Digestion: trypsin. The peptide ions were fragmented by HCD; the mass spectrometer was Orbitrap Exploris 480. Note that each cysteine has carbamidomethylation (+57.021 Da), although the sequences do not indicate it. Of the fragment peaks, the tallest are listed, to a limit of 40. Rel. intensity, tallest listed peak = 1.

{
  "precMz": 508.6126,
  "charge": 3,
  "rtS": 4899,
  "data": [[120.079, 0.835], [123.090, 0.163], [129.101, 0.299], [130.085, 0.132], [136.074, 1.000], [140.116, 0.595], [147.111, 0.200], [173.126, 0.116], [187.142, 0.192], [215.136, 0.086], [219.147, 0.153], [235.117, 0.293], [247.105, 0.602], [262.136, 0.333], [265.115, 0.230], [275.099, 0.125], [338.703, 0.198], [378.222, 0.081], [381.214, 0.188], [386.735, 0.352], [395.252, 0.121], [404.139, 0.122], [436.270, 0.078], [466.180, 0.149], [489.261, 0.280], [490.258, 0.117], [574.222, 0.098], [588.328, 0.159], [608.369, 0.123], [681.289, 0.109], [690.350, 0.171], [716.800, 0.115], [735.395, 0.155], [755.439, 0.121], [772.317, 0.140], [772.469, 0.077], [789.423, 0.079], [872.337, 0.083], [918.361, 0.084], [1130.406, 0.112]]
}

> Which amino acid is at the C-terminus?
K, that is, lysine.

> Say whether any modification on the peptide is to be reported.
Negative.

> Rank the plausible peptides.
RKEFEVFVGGLDK
Match confidence: 0.99
Other candidates: none

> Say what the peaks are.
{"120.08": "imm. F", "262.14": "y2", "129.10": "y1-H2O", "489.26": "y5", "147.11": "y1", "690.35": "b5", "588.33": "y6", "735.40": "y7", "130.09": "y1-NH3", "789.42": "b6"}

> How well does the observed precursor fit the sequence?
theoretical_mz=508.6121; error=+1.0 ppm.